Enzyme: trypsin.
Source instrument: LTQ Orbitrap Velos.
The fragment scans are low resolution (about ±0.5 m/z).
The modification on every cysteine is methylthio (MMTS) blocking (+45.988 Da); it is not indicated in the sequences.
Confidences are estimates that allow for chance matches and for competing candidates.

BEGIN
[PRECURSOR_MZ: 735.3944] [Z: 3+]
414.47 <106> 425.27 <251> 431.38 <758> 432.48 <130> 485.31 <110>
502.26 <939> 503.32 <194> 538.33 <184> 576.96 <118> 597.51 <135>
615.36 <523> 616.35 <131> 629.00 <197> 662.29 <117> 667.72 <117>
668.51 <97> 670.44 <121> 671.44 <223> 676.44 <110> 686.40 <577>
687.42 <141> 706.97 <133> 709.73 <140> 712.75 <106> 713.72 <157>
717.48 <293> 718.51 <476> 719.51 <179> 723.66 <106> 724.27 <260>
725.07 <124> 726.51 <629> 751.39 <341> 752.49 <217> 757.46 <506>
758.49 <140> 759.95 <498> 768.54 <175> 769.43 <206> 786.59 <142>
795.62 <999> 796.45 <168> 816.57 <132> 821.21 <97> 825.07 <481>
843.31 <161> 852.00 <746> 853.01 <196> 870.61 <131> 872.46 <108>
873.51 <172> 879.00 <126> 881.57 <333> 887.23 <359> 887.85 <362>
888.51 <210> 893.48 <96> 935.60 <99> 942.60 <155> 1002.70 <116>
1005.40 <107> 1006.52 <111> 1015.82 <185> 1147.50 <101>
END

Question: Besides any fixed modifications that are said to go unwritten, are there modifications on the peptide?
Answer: The answer is no.

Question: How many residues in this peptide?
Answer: Its length is 20 residues.

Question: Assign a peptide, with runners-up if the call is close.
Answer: EAELLNVTATEYIAAIAQQR
Assignment confidence: 0.90

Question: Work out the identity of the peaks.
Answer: 431.38 y3 +QQR, 502.26 y4 +A, 615.36 y5 +I, 686.40 y6 +A, 757.46 y7 +A, 870.61 y8 +I, 718.51 y13++, 825.07 y15++ +NV, 881.57 y16++ +L, 1002.70 y18++ +EL, 670.44 b6, 769.43 b7 +V, 759.95 b14++, 795.62 b15++ +A, 852.00 b16++ +I, 887.85 b17++ +A, 1015.82 b19++ +QQ, 538.33 b5-H2O, 786.59 b15-H2O++, 432.48 y3 M+1, 503.32 y4 M+1, 616.35 y5 M+1, 687.42 y6 M+1, 758.49 y7 M+1

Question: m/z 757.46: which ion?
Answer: The peak at m/z 757.46 comes from y7, that is, the last 7 residues (AAIAQQR), charge 1+.